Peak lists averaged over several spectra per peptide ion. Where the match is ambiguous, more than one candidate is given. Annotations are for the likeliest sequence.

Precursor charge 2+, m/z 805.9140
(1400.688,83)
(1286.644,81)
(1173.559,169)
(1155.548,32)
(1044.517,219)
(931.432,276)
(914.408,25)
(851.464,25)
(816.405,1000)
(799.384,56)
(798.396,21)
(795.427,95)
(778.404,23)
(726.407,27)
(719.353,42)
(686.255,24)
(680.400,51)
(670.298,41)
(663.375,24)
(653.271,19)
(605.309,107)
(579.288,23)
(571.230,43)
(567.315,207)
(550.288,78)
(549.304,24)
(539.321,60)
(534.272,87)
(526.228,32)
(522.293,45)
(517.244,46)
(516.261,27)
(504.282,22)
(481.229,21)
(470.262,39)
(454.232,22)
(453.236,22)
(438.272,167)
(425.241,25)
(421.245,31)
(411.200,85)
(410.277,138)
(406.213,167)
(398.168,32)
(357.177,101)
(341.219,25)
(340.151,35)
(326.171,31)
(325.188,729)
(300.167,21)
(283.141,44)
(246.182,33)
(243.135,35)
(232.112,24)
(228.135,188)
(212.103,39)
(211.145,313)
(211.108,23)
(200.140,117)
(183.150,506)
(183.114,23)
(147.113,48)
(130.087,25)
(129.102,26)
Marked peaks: 147.11 (y1); 246.18 (y2); 406.21 (y3); 534.27 (y4); 605.31 (y5); 719.35 (y6); 816.41 (y7); 931.43 (y8); 1044.52 (y9); 1173.56 (y10); 1286.64 (y11); 1400.69 (y12); 211.15 (b2); 325.19 (b3); 438.27 (b4); 567.32 (b5); 680.40 (b6); 795.43 (b7); 129.10 (y1-H2O); 130.09 (y1-NH3); 516.26 (y4-H2O); 517.24 (y4-NH3); 799.38 (y7-NH3); 914.41 (y8-NH3); 1155.55 (y10-H2O); 421.25 (b4-NH3); 549.30 (b5-H2O); 550.29 (b5-NH3); 663.38 (b6-NH3); 778.40 (b7-NH3); 183.15 (a2); 410.28 (a4); 539.32 (a5); 200.14 (internal-LN-CO); 212.10 (internal-PN); 228.14 (internal-LN); 243.14 (internal-LE); 283.14 (internal-PNA); 326.17 (internal-IDP); 341.22 (internal-LNL); 357.18 (internal-NLE); 398.17 (internal-DPNA); 411.20 (internal-PNAQ); 470.26 (internal-LNLE); 571.23 (internal-PNAQC(cam)); 670.30 (internal-PNAQC(cam)V)
Likeliest peptide: PLNLEIDPNAQC(cam)VK (99%)
PTMs: carbamidomethylation on C12 | Molecular formula: C69H115N19O23S | Monoisotopic mass: 1609.8134 Da | Backbone bonds with an ion: 12 of 13 | Residues whose order the peaks leave open: P1-L2

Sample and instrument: Taxon: Homo sapiens. The peptide ions were fragmented by HCD.